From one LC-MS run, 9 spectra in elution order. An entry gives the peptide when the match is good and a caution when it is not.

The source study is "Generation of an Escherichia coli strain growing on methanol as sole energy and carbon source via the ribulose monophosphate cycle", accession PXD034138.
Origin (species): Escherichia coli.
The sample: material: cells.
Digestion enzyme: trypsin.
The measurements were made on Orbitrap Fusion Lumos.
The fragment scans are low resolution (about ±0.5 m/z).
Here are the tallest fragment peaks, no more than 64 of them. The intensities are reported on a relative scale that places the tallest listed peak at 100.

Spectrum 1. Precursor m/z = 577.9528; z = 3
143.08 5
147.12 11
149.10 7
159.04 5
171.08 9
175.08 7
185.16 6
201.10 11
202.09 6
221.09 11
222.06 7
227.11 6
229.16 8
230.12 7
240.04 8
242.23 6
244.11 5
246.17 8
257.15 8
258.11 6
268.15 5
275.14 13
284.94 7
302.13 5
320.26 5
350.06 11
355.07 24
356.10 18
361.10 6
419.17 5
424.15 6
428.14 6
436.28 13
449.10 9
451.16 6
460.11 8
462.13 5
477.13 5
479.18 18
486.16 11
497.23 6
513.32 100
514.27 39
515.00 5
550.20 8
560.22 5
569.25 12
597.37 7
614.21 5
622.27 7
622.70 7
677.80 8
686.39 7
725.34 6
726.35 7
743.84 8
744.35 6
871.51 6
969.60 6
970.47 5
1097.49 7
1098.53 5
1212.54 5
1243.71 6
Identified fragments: {"147.12": "y1", "229.16": "b2-NH3", "246.17": "b2", "275.14": "y2", "361.10": "b3", "436.28": "y7^2", "486.16": "b9-H2O^2", "569.25": "y5-H2O", "677.80": "y12-H2O^2 or y12-NH3^2", "686.39": "y12^2", "871.51": "y7", "1243.71": "y11"}
First choice: MNDQGAEDQRQALKK
Certainty: 0.99

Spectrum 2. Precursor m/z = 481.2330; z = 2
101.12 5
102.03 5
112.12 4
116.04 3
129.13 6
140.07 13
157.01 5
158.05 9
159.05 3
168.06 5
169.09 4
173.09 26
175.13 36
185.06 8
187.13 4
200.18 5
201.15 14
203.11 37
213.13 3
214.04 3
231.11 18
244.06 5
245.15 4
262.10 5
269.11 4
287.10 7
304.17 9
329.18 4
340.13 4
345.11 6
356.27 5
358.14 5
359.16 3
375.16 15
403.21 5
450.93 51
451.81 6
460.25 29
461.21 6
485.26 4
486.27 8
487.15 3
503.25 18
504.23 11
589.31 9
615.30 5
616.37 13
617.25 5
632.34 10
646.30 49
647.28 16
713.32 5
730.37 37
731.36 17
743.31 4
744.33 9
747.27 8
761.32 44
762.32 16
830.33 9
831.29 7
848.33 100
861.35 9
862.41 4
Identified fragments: {"101.12": "a1", "157.01": "y1-H2O", "158.05": "y1-NH3", "175.13": "y1", "200.18": "b2", "262.10": "y2", "329.18": "b3", "486.27": "y4-H2O", "615.30": "y5-H2O", "616.37": "y5-NH3", "617.25": "y5-NH3 isotope", "744.33": "y6-H2O"}
First choice: QAEELESR
Certainty: 0.70
Other possibilities: QAEEELSR 0.20

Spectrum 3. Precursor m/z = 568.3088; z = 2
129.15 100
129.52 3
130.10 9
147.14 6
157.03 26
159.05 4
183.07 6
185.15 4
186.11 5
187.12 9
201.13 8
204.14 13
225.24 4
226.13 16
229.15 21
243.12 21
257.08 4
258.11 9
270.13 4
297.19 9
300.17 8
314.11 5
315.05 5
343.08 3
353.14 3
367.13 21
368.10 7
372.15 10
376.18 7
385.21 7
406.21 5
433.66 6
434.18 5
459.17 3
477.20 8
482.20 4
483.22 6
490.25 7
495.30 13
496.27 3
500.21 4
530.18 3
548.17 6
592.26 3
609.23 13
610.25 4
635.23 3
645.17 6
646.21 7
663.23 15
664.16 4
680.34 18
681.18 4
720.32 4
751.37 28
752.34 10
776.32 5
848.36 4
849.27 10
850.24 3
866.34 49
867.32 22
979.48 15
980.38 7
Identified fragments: {"129.15": "a1", "147.14": "y1", "186.11": "y2-H2O", "187.12": "y2-NH3", "204.14": "y2", "270.13": "b2", "483.22": "y5-H2O", "490.25": "y9^2", "495.30": "b9^2", "530.18": "b4-H2O", "548.17": "b4", "635.23": "b5", "848.36": "y8-H2O", "866.34": "y8", "867.32": "y8 isotope", "979.48": "y9", "980.38": "y9 isotope"}
First choice: RIYDSLPSGK
Certainty: 0.80
Other possibilities: RIDYSLPSGK 0.10

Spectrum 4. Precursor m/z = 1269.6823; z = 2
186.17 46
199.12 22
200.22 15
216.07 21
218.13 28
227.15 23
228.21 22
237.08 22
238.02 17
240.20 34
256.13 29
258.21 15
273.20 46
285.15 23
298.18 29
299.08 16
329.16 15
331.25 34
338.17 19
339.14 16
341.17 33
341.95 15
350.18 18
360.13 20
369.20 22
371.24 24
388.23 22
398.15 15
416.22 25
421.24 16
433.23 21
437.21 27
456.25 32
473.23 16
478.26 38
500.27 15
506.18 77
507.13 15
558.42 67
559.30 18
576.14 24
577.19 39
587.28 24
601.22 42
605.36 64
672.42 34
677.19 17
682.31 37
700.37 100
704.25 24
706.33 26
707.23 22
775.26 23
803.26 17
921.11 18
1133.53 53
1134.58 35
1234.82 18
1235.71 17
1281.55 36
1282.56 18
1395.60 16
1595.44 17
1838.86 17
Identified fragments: {"218.13": "y2", "240.20": "b3-H2O", "258.21": "b3", "329.16": "b4", "331.25": "y3", "388.23": "a5", "398.15": "b5-H2O", "416.22": "b5", "473.23": "b6", "558.42": "y6", "559.30": "y6 isotope", "601.22": "b7", "672.42": "a8", "682.31": "b8-H2O", "700.37": "b8", "1133.53": "y11", "1134.58": "y11 isotope", "1838.86": "y18"}
First choice: LSGASGKVPSAIHVTPEAYDGGLLAK
Certainty: 0.90

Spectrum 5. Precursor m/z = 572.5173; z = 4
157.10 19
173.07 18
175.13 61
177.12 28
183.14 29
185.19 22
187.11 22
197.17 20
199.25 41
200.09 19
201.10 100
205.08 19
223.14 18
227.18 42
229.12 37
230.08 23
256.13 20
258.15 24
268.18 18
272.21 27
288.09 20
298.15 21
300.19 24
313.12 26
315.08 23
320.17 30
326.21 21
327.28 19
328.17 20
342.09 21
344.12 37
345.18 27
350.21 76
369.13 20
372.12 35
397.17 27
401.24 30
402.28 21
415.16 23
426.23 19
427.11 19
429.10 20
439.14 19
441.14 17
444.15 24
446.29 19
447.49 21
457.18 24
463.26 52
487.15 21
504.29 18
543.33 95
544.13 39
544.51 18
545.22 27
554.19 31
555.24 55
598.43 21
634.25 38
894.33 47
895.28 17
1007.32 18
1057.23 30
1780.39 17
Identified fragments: {"157.10": "y1-H2O", "175.13": "y1", "187.11": "b2", "298.15": "b3-NH3", "315.08": "b3", "344.12": "a4", "372.12": "b4", "446.29": "y3-NH3", "463.26": "y3", "487.15": "b5", "504.29": "y8^2", "634.25": "b6", "894.33": "y7", "895.28": "y7 isotope", "1007.32": "y8", "1057.23": "b19^2"}
First choice: DAKGDFVGFDIDLGNEMC[Carbamidomethyl]KR
Certainty: 0.99

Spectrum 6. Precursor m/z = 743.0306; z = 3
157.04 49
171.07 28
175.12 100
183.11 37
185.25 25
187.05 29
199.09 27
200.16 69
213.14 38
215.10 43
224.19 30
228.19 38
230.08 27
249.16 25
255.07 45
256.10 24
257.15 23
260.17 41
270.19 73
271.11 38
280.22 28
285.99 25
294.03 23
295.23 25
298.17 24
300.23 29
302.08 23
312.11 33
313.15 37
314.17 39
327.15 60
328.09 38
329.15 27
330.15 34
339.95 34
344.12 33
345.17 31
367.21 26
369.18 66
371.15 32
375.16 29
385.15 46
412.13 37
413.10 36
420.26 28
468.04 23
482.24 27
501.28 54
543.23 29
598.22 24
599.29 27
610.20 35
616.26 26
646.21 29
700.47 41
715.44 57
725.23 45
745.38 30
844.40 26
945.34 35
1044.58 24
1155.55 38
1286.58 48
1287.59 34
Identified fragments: {"157.04": "a2", "185.25": "b2", "199.09": "y3^2", "224.19": "b3-H2O", "260.17": "y2", "295.23": "b4-H2O", "313.15": "b4", "501.28": "y9^2"}
First choice: ALGADEVVNSRNADEM[Oxidation]AAHLK
Certainty: 0.90

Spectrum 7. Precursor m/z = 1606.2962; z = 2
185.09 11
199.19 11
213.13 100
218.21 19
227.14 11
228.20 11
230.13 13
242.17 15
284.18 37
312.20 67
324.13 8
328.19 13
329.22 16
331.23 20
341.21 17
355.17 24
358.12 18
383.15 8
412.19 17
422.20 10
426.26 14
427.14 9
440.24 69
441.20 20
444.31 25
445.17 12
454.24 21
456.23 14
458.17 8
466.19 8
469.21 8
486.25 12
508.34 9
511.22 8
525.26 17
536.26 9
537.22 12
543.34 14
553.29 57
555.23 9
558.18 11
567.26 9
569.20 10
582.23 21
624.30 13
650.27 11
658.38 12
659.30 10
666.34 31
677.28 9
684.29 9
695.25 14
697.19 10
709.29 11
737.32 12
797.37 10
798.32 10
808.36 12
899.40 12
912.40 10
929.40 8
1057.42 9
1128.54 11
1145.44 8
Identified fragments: {"218.21": "y2", "331.23": "y3", "355.17": "b4", "426.26": "a5 or y4-H2O", "444.31": "y4", "454.24": "b5", "543.34": "y5", "582.23": "b6", "658.38": "y6", "677.28": "b7-H2O", "695.25": "b7", "808.36": "b8", "899.40": "y8", "1128.54": "y10"}
First choice: AAPDVQLLMNDSQNDQSKQNDQIDVLLAK
Certainty: 0.90

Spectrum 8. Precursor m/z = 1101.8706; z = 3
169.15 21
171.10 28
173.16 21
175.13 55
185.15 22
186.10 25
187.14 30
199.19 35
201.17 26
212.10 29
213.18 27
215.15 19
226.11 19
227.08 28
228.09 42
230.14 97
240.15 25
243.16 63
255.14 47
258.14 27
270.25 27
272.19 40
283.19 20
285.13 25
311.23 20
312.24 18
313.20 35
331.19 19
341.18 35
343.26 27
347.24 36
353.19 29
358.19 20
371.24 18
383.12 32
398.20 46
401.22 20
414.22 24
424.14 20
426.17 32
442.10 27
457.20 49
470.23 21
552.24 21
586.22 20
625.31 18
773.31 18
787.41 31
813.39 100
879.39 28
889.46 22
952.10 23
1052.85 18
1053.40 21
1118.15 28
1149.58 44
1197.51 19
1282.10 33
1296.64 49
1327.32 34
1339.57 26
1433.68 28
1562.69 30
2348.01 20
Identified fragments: {"171.10": "b2", "175.13": "y1", "186.10": "b4^2", "255.14": "y2-NH3", "270.25": "b3", "272.19": "y2", "343.26": "y3", "353.19": "b4-H2O", "371.24": "b4", "457.20": "y4", "586.22": "y5", "787.41": "y13^2", "813.39": "y7", "952.10": "y16^2", "1052.85": "y18^2", "1282.10": "y22^2", "1339.57": "y23^2"}
First choice: IGVTKQDNTIEMASLESC[Carbamidomethyl]IREDLNENAPR
Certainty: 0.99

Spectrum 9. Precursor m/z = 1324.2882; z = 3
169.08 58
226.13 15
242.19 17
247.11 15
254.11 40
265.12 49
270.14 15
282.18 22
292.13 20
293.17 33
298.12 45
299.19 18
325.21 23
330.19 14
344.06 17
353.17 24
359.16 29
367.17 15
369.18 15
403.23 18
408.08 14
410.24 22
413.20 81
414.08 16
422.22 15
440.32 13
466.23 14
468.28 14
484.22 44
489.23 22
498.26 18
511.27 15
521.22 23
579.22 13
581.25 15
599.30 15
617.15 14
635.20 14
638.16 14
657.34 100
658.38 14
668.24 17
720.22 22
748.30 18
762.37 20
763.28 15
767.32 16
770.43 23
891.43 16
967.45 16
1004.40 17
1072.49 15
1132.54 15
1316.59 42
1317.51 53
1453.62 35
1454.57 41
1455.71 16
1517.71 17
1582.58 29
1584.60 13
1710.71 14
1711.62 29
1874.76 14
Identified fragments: {"265.12": "a2", "293.17": "b2", "484.22": "y9^2", "668.24": "y6", "748.30": "a7", "767.32": "y7", "967.45": "y9", "1316.59": "y12", "1453.62": "y13", "1582.58": "y14", "1710.71": "y15"}
First choice: EYAPAEDPGVVSVSEIYQYYKEHGYETVVMGASFR
Certainty: 0.60
Other possibilities: something unlisted 0.40